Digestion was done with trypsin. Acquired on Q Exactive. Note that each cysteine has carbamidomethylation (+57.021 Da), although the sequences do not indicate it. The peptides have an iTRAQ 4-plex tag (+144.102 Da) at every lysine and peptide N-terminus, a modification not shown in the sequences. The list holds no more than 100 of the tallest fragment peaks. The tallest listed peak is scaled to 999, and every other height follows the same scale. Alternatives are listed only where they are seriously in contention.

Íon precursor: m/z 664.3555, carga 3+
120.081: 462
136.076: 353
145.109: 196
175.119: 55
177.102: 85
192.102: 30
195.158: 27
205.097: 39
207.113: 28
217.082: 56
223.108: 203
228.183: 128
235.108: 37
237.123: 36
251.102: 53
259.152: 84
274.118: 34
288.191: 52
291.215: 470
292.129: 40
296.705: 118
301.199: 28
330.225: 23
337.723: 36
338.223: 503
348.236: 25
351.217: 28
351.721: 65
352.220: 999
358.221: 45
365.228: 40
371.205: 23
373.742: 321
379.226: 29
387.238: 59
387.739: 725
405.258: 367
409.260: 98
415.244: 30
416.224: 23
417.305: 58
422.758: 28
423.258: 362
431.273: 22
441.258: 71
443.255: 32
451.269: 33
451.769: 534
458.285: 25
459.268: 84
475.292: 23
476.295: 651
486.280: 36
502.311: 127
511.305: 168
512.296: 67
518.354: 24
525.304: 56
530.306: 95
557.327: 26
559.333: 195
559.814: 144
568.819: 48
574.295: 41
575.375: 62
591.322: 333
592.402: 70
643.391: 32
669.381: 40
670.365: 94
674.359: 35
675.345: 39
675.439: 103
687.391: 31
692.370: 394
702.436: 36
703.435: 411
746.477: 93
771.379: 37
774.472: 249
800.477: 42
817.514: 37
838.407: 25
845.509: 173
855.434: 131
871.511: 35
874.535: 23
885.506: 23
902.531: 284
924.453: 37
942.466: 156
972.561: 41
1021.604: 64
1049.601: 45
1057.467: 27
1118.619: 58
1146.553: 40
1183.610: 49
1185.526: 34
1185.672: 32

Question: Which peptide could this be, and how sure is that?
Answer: KTGQAAGFSYTDANK
Estimated confidence: very strong

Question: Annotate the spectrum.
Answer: 291.215 -> y1, 405.258 -> y2, 476.295 -> y3, 591.322 -> y4, 692.370 -> y5, 855.434 -> y6, 942.466 -> y7, 1146.553 -> y9, 417.305 -> b1, 518.354 -> b2, 575.375 -> b3, 288.191 -> b3++, 703.435 -> b4, 352.220 -> b4++, 774.472 -> b5, 387.739 -> b5++, 845.509 -> b6, 423.258 -> b6++, 902.531 -> b7, 451.769 -> b7++, 1049.601 -> b8, 525.304 -> b8++, 568.819 -> b9++, 458.285 -> y3-H2O, 459.268 -> y3-NH3, 574.295 -> y4-NH3, 674.359 -> y5-H2O, 675.345 -> y5-NH3, 838.407 -> y6-NH3, 924.453 -> y7-H2O, 379.226 -> b5-NH3++, 885.506 -> b7-NH3, 443.255 -> b7-NH3++, 1118.619 -> b9-H2O, 559.814 -> b9-H2O++, 675.439 -> a4, 746.477 -> a5, 817.514 -> a6, 874.535 -> a7, 1021.604 -> a8, 177.102 -> GF-CO internal, 205.097 -> GF internal, 207.113 -> FS-CO internal, 217.082 -> TD internal, 223.108 -> SY-CO internal, 235.108 -> FS internal, 251.102 -> SY internal, 274.118 -> GFS-H2O internal, 292.129 -> GFS internal, 120.081 -> F immonium, 136.076 -> Y immonium, 145.109 -> cleaved tag